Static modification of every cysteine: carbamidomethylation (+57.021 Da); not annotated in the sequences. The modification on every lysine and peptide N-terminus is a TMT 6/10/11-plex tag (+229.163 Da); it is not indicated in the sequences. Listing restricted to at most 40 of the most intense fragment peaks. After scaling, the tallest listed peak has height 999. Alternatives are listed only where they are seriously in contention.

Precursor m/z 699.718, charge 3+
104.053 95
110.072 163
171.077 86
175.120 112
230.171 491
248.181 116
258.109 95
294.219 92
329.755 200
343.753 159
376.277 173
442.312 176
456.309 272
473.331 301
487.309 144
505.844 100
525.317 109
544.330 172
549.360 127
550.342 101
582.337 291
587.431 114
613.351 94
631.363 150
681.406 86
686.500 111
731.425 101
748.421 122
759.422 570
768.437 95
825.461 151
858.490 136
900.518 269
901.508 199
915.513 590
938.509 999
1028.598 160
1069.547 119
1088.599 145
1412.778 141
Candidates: {"SGLGSQVGLMP[Oxidation]GSVGPVGPR": 0.90, "SGLGSQVGLM[Oxidation]PGSVGPVGPR": 0.05}
The site of the modification is ambiguous.
Modified residues: oxidation on P11
Formula: C87[13C]4H154N25[15N]O28S
Share of listed intensity explained: 61%
Organism: Homo sapiens
Residues the ladder does not order: S1-L3, P16-P19
Identified fragments, taking the likeliest candidate: 104.053 = immonium M | 171.077 = int(P[Oxidation]G) | 175.120 = y1+ | 230.171 = tag ion | 258.109 = int(P[Oxidation]GS) | 487.309 = b3+ | 525.317 = y5+ | 544.330 = b4+ | 582.337 = y6+ | 613.351 = b5-H2O+ | 631.363 = b5+ | 681.406 = y7+ | 731.425 = a6+ | 759.422 = b6+ | 768.437 = y8+ | 825.461 = y9+ | 858.490 = b7+ | 915.513 = b8+ | 938.509 = y10+ | 1028.598 = b9+ | 1069.547 = y11+

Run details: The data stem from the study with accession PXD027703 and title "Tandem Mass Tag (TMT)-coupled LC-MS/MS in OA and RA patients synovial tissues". Origin (species): Homo sapiens. Sample conditions: run type: fraction series; material: synovial tissue; mixed groups: rheumatoid arthritis pools and osteoarthritis pools; extract: high pH reversed-phase peptide fraction. Digested with trypsin. Measured on Q Exactive (HCD).